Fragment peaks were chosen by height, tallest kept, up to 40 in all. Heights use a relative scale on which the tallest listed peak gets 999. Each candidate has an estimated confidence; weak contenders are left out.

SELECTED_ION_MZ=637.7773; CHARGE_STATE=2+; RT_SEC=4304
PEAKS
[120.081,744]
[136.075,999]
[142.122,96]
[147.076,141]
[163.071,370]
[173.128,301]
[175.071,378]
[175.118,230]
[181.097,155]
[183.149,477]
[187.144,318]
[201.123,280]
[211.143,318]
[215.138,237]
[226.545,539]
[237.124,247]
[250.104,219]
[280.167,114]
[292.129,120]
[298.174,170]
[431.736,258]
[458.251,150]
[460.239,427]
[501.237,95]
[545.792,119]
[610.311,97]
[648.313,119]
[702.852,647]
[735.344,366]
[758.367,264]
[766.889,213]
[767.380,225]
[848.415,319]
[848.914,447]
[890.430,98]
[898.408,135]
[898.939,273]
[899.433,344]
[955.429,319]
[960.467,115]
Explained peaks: 175.118 y1+ +R | 648.313 y4+ +FYY | 735.344 y5+ +S | 898.408 y6+ +Y | 955.429 y7+ +G | 292.129 a3+ | 120.081 imm. F | 136.075 imm. Y
Matches:
* GDFGYSFYYR, very high, 99%
Mods: none
Chemical formula: C62H75N13O17
Calculated monoisotopic mass: 1273.5404 Da
Precursor error: -0.3 ppm
Backbone bonds with an ion: 5 of 9
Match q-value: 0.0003
Source protein: ABC transporter permease (CBS1_06680, A0ABX5QSQ9)
Protein positions: 76-85
Protein's organism: Fervidobacterium changbaicum
Residues the ladder does not order: G1-F3, F7-Y9

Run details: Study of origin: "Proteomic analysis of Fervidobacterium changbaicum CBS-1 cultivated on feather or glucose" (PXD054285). The material is from Fervidobacterium changbaicum. Sample details: strain: CBS-1; genome: CP026721. The proteins had been digested by trypsin. Instrument = Orbitrap Exploris 480.